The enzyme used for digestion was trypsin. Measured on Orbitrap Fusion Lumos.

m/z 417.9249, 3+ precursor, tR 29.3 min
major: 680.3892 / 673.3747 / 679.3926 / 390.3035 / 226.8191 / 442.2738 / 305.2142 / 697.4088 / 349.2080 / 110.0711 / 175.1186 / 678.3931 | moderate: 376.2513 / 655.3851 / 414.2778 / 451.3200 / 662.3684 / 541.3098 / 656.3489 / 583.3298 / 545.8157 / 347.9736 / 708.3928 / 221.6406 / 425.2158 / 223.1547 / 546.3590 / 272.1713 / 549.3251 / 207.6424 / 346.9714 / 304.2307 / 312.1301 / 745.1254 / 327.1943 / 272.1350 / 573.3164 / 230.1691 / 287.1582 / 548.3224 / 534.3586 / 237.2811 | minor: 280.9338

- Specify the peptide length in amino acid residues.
  Peptide length = 8 residues.

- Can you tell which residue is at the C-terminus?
  R (arginine).

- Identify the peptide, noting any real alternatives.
  - (tmtpro)-HIPTARPR 90%

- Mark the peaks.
  175.12  y(1) +R
272.17  y(2) +P
697.41  y(6)
349.21  y(6)++
442.27  b(1) +(tmtpro)-H
221.64  b(1)++
583.33  y(5)-NH3
679.39  y(6)-H2O
680.39  y(6)-NH3
414.28  a(1)
110.07  H immonium
305.21  tag ion

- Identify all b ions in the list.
  b1.

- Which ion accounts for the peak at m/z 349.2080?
  It is y(6)++ at m/z 349.2080: the last 6 residues (PTARPR), charge 2+.